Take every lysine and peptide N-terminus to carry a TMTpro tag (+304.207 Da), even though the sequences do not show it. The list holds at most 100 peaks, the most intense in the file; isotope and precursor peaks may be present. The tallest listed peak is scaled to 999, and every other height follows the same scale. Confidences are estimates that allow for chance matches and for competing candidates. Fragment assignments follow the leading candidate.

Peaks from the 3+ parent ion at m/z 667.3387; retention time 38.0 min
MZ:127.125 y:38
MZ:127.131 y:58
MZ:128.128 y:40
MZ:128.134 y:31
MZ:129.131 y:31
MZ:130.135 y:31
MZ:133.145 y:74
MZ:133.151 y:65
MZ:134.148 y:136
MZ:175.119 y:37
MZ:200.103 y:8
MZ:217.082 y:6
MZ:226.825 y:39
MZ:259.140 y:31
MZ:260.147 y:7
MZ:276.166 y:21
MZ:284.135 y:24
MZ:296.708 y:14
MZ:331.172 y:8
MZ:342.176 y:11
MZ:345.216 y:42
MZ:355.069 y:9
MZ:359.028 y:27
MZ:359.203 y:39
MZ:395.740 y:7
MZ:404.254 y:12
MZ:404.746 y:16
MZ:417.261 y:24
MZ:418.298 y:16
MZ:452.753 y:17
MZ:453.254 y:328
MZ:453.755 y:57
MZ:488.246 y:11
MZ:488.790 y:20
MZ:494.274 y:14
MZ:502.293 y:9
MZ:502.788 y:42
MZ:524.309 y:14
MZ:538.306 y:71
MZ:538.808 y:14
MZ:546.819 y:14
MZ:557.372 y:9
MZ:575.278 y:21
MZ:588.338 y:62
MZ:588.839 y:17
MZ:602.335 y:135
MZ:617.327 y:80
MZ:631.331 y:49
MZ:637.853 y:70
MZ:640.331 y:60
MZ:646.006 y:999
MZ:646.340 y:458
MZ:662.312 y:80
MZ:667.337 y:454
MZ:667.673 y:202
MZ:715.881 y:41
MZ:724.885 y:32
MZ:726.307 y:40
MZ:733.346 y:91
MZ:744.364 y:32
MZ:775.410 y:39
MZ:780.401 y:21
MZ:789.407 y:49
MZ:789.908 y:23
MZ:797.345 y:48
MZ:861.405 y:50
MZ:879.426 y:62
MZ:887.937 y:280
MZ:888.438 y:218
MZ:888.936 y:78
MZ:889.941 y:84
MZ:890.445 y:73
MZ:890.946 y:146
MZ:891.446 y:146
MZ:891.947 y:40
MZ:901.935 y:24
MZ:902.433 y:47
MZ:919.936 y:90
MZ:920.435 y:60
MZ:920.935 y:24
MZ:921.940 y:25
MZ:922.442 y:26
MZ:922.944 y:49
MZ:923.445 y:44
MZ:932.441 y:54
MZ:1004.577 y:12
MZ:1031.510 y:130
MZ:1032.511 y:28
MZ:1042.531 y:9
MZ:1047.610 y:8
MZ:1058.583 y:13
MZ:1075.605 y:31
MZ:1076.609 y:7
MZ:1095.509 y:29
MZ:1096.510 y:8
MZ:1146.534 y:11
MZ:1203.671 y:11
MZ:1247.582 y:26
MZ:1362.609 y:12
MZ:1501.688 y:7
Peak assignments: y(1)+ +R 175.119; y(2)+ +T 276.166; y(6)+ 726.307; y(7)+ +A 797.345; y(10)+ +VAQ 1095.509; b(1)+ +I 418.298; b(3)++ +RD 345.216; b(4)++ +T 395.740; b(5)++ +D 453.254; b(6)+ +V 1004.577; b(6)++ 502.788; b(7)+ +A 1075.605; b(7)++ 538.306; b(8)+ +Q 1203.671; b(8)++ 602.335; b(9)++ +A 637.853; b(11)++ +SS 724.885; b(12)++ +E 789.407; y(2)-NH3+ 259.140; y(3)-CH4SO+ 359.203; y(4)-CH4SO+ 488.246; y(5)-CH4SO+ 575.278; y(6)-CH4SO+ 662.312; y(7)-CH4SO+ 733.346; y(8)-CH4SO+ 861.405; y(9)-CH4SO+ 932.441; y(10)-CH4SO+ 1031.510; y(11)-CH4SO+ 1146.534; y(12)-CH4SO+ 1247.582; y(13)-CH4SO+ 1362.609; b(2)-NH3+ 557.372; b(6)-NH3++ 494.274; b(7)-NH3+ 1058.583; b(11)-H2O++ 715.881; b(12)-H2O++ 780.401; a(7)+ 1047.610; prec-CH4SO+++ 646.006; prec+++ 667.337; tag reporter 127.125; tag reporter 127.131; tag reporter 128.128; tag reporter 128.134; tag reporter 129.131; tag reporter 130.135; tag reporter 133.145; tag reporter 133.151; tag reporter 134.148; b(5)++ 13C 453.755; b(7)++ 13C 538.808; prec-CH4SO+++ 13C 646.340; prec+++ 13C 667.673; b(12)++ 13C 789.908; y(10)-CH4SO+ 13C 1032.511; b(7)+ 13C 1076.609; y(10)+ 13C 1096.510
Shortlist:
#1 IRDTDVAQASSEM(+15.99)TR (99%)
Mods: oxidation on M13; Error: -1.1 ppm; Bonds covered: 12 of 14; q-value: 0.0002; Neutral mass: 1998.994 Da

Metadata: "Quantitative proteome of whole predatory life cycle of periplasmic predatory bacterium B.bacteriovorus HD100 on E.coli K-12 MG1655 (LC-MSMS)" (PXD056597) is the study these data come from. Sampled organism(s): Bdellovibrio bacteriovorus HD100. Sample conditions: strain: HD100 and K-12 MG1655; material: cell pellet; genotype: wild type; medium: Ca/HEPES buffer. enzyme=trypsin. Spectrometer: Orbitrap Fusion Lumos.